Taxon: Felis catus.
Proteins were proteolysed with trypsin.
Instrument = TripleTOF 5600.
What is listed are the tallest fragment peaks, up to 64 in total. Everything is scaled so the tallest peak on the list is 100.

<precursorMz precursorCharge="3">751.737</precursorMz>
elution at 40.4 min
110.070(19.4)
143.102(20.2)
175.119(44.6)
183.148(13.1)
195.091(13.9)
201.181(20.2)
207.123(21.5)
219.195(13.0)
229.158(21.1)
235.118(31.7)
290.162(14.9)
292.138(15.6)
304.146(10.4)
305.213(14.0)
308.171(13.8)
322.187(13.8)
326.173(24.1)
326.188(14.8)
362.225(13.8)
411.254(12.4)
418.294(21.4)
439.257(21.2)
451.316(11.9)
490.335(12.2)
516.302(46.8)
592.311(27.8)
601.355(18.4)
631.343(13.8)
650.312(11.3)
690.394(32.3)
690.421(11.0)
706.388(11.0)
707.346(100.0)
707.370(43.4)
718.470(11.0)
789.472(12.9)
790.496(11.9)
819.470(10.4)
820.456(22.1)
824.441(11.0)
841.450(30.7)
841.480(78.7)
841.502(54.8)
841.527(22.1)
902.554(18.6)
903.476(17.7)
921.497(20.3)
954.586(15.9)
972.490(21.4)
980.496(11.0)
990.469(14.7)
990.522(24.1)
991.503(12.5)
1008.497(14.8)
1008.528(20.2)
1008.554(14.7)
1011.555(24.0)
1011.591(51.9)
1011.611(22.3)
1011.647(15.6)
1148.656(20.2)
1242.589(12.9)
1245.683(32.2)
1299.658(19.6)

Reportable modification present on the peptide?
Yes, as follows: an iTRAQ 8-plex tag on the N-terminus.

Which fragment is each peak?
{"175.119": "y1 +R", "631.343": "y5", "841.480": "y7 +PL", "1011.591": "y9 +GI", "1148.656": "y10 +H", "1245.683": "y11 +P", "707.346": "b4", "820.456": "b5 +I", "921.497": "b6 +T", "1008.528": "b7 +S", "1299.658": "b10 +PHG", "824.441": "y7-NH3", "903.476": "b6-H2O", "990.522": "b7-H2O", "308.171": "int. HGI", "326.173": "int. PLD", "439.257": "int. IPLD", "110.070": "imm H", "305.213": "cleaved tag"}

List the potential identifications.
1. (+304.21)-GTEDITSPHGIPLDLLDR	99%

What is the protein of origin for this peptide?
RuvB-like helicase (RUVBL1, A0ABI7WRT9), residues 340 to 357.

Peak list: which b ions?
b4, b5, b6, b7 and b10.

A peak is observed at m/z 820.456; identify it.
Assignment for m/z 820.456: b5, i.e. the first 5 residues (GTEDI), charge 1+.

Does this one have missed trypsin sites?
No site was missed.